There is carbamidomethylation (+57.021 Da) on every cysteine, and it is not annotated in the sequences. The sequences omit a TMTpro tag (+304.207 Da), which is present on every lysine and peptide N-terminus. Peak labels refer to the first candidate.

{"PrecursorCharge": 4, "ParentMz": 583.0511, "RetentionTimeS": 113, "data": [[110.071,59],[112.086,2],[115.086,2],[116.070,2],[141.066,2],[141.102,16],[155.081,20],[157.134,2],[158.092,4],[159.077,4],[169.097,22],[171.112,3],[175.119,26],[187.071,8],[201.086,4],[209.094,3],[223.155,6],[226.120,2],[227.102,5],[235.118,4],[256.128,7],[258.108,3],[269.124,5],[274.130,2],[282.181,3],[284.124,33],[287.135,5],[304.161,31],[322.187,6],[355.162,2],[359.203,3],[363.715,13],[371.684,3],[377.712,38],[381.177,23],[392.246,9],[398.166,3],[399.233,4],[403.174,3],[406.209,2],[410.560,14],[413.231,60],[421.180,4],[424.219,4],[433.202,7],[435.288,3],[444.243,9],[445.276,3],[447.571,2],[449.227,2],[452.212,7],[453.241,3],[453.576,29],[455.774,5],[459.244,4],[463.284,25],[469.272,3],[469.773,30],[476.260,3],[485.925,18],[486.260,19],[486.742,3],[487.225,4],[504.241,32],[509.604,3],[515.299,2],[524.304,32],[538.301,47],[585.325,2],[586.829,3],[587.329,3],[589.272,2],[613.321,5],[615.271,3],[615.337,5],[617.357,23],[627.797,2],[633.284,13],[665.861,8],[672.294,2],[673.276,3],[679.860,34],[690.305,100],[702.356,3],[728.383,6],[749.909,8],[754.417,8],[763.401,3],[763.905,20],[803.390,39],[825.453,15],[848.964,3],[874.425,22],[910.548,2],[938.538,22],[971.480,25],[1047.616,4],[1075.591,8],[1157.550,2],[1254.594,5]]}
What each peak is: [(175.119, "y1"), (304.161, "y2"), (433.202, "y3"), (504.241, "y4"), (633.284, "y5"), (690.305, "y6"), (803.390, "y7"), (874.425, "y8"), (971.480, "y9"), (1157.550, "y11"), (1254.594, "y12"), (627.797, "y12 2+"), (392.246, "b1"), (463.284, "b2"), (617.357, "b4"), (754.417, "b5"), (377.712, "b5 2+"), (825.453, "b6"), (413.231, "b6 2+"), (938.538, "b7"), (469.773, "b7 2+"), (1075.591, "b8"), (538.301, "b8 2+"), (359.203, "b8 3+"), (586.829, "b9 2+"), (615.337, "b10 2+"), (410.560, "b10 3+"), (679.860, "b11 2+"), (453.576, "b11 3+"), (728.383, "b12 2+"), (485.925, "b12 3+"), (763.905, "b13 2+"), (509.604, "b13 3+"), (848.964, "b15 2+"), (158.092, "y1-NH3"), (287.135, "y2-NH3"), (615.271, "y5-H2O"), (672.294, "y6-H2O"), (673.276, "y6-NH3"), (445.276, "b2-H2O"), (435.288, "a2"), (910.548, "a7"), (141.102, "int. AP-CO"), (155.081, "int. PG"), (159.077, "int. GE-CO"), (169.097, "int. AP"), (171.112, "int. LG"), (187.071, "int. GE"), (201.086, "int. EA"), (209.094, "int. EP-H2O"), (226.120, "int. APG"), (227.102, "int. EP"), (235.118, "int. HP"), (258.108, "int. GEA"), (282.181, "int. PAL"), (284.124, "int. PGE"), (322.187, "int. HAL"), (355.162, "int. GEPA"), (381.177, "int. PGEP"), (421.180, "int. HPGE"), (452.212, "int. PGEPA"), (459.244, "int. HALH"), (476.260, "int. PGHAL"), (613.321, "int. PGHALH"), (110.071, "imm H"), (112.086, "imm R-NH3"), (486.260, "b12 3+ M+1"), (587.329, "b9 2+ M+1")]
Candidates, best first:
- SAPGHALHPGEPALGEAEER	confident, 99%
PTMs: only the fixed ones; Matched intensity: 87%; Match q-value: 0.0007; Taxon: Homo sapiens; Measured neutral mass: 2328.175 Da; Termini: one end was not made by the enzyme

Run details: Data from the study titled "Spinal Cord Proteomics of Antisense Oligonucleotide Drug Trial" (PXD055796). Source species: Homo sapiens. Experimental condition: run type: fraction series; material: spinal cord tissue; extract: high-pH reversed-phase peptide fraction; fraction: 43. Digestion: trypsin. Acquisition: HCD on Orbitrap Astral.